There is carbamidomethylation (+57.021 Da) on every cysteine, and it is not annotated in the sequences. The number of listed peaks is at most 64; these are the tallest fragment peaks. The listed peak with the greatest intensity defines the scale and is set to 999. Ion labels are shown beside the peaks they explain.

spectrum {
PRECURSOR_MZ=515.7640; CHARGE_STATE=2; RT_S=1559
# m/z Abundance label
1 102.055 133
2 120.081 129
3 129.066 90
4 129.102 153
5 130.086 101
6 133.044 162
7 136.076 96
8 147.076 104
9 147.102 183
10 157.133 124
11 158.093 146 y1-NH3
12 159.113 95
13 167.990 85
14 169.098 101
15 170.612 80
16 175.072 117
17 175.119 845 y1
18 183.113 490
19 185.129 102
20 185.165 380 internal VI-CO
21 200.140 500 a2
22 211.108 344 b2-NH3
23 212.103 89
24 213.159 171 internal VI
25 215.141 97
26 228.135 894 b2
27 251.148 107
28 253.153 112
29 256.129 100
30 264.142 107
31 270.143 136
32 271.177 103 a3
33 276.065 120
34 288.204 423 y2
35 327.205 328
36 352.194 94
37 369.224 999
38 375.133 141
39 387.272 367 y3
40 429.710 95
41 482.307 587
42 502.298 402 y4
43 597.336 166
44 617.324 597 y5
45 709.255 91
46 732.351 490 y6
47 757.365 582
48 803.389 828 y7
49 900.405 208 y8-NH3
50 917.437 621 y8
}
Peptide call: LNADDDVIR - 99%
Chemical formula: C42H71N13O17; Calculated mass: 1029.5091 Da; Error: +4.2 ppm; Explained intensity: 54%; Cleavages seen: 8 of 8; Measured neutral mass: 1029.513 Da; Order not shown by the fragments: none

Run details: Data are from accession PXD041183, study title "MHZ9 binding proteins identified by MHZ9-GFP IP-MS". The sample analysed here came from Oryza sativa. Seedlings treated with ethylene, proteins extracted in NP-40 IP buffer, GFP-Trap bead immunoprecipitation, elution in SDS loading buffer; LC-MS/MS on a Q Exactive. Experimental condition: material: etiolated seedlings; treatment: ethylene; dose: 10 μL/L; time: 8 h ethylene, 2-day-old seedlings; extract: GFP-Trap immunoprecipitation. Digested with trypsin. Instrument of acquisition: Q Exactive.